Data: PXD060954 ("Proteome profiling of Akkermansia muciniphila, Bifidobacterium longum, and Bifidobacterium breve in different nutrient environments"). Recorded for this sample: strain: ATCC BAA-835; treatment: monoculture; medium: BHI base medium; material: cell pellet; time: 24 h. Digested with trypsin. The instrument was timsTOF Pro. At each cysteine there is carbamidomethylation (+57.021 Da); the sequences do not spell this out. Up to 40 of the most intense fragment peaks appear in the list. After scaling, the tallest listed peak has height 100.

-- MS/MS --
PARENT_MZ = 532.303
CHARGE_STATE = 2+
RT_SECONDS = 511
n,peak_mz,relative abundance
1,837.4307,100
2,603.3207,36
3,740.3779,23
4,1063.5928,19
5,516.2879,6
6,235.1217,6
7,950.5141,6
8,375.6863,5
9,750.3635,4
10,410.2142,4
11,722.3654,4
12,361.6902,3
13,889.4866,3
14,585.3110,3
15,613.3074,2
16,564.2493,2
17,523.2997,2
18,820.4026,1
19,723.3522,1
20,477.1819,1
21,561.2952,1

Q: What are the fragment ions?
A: y5 516.2879; y6 +S 603.3207; y7 +H 740.3779; y8 +P 837.4307; y9 +L 950.5141; b9 889.4866; y6-H2O 585.3110; y7-H2O 722.3654; y7-NH3 723.3522; y7-H2O++ 361.6902; y8-NH3 820.4026; y8-H2O++ 410.2142; prec-H2O++ 523.2997; prec 1063.5928; int(PHSGNA) 564.2493

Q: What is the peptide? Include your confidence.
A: LLPHSGNAVR, very high

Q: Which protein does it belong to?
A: LAO/AO transport system ATPase (Amuc_2020, B2UP59), residues 54 to 63.